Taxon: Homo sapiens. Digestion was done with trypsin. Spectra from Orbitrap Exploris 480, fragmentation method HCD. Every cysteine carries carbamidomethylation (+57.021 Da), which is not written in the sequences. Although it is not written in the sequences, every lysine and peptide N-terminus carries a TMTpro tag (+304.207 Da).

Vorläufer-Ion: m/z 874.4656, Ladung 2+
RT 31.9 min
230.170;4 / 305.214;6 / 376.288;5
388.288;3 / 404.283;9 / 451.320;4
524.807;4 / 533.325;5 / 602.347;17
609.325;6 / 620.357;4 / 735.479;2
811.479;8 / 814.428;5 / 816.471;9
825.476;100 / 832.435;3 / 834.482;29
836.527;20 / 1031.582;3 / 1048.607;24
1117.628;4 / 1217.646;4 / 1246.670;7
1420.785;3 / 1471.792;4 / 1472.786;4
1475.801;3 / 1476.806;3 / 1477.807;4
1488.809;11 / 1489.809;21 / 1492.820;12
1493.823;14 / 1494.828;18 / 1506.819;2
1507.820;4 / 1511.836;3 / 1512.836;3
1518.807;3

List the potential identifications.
{"VES(+79.97)PDTQRK": "99%"}

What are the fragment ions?
305.214 → cleaved tag
376.288 → a1
404.283 → b1
451.320 → y1
524.807 → y6++
533.325 → b2
602.347 → b3-H3PO4
735.479 → y3
814.428 → b5-H3PO4
825.476 → precursor-H3PO4++
836.527 → y4
1031.582 → y6-NH3
1048.607 → y6
1117.628 → y7-H3PO4
1246.670 → y8-H3PO4